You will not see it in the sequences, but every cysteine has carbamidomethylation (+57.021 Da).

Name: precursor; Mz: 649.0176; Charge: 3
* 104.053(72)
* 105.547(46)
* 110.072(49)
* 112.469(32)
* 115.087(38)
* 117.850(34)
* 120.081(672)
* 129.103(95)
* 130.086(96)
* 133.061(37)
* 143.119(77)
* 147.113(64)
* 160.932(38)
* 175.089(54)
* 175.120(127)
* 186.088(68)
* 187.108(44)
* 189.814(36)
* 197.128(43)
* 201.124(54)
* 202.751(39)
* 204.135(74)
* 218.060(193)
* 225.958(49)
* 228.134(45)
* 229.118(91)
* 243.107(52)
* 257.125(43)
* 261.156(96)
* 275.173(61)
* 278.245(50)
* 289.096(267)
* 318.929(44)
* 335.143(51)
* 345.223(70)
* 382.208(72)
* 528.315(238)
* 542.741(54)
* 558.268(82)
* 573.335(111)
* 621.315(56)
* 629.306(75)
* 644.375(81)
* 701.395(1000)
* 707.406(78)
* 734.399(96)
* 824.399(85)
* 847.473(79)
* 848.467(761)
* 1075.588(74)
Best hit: MANQIAVAANLFGAVEAVR (confidence 0.99)
Chemical formula: C85H141N25O25S | Bonds covered: 9 of 18 | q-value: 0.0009 | Source protein: 3-hydroxyacid dehydrogenase (TPE_2051, S5ZW25) | Protein positions: 176-194
Labelled peaks:
* 104.053(72) "immonium M"
* 105.547(46) "?"
* 110.072(49) "?"
* 112.469(32) "?"
* 115.087(38) "?"
* 117.850(34) "?"
* 120.081(672) "immonium F"
* 129.103(95) "?"
* 130.086(96) "?"
* 133.061(37) "?"
* 143.119(77) "?"
* 147.113(64) "?"
* 160.932(38) "?"
* 175.089(54) "a2+"
* 175.120(127) "y1+"
* 186.088(68) "internal AN"
* 187.108(44) "?"
* 189.814(36) "?"
* 197.128(43) "?"
* 201.124(54) "internal VE-CO"
* 202.751(39) "?"
* 204.135(74) "?"
* 218.060(193) "?"
* 225.958(49) "?"
* 228.134(45) "internal NL"
* 229.118(91) "internal VE"
* 243.107(52) "internal NQ"
* 257.125(43) "internal AAN"
* 261.156(96) "?"
* 275.173(61) "?"
* 278.245(50) "?"
* 289.096(267) "?"
* 318.929(44) "?"
* 335.143(51) "?"
* 345.223(70) "y3+"
* 382.208(72) "?"
* 528.315(238) "?"
* 542.741(54) "?"
* 558.268(82) "b5+"
* 573.335(111) "y5+"
* 621.315(56) "?"
* 629.306(75) "b6+"
* 644.375(81) "y6+"
* 701.395(1000) "y7+"
* 707.406(78) "?"
* 734.399(96) "?"
* 824.399(85) "?"
* 847.473(79) "?"
* 848.467(761) "y8+"
* 1075.588(74) "y10+"

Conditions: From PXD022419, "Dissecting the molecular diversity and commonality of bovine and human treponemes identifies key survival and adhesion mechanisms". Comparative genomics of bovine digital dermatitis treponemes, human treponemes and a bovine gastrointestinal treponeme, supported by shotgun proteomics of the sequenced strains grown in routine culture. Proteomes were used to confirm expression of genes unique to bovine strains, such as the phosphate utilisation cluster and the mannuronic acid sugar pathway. Experimental condition: organism: Treponema pedis; material: cell pellet. The digest was prepared with trypsin. The data come from Q Exactive.